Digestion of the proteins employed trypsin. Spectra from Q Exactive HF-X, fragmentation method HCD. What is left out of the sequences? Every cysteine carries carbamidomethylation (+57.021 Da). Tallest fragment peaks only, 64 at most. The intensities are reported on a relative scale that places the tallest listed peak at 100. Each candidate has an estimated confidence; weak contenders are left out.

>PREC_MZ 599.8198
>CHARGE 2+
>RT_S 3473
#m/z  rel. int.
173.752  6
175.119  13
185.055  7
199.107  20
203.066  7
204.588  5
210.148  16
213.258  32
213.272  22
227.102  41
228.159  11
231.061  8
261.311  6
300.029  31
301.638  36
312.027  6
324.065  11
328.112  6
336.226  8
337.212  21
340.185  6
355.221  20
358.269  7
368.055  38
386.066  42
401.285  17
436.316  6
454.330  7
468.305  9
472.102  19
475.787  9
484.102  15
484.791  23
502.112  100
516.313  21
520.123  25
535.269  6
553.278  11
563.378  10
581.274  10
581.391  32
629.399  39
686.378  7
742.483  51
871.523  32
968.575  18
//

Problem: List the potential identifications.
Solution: DDPELLDLLR
Conf.: 0.99
Also possible: n/a

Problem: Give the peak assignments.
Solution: 175.119: y1, 203.066: a2, 231.061: b2, 328.112: b3, 340.185: internal PEL, 401.285: y3, 475.787: y8-H2O 2+, 484.791: y8 2+, 516.313: y4, 629.399: y5, 742.483: y6, 871.523: y7, 968.575: y8

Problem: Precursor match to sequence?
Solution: The expected m/z is 599.8193, making the error +0.8 ppm.

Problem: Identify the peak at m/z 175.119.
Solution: m/z 175.119 is due to y1, that is, the last residue (R), charge 1+.

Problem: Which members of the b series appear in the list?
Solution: b2 and b3.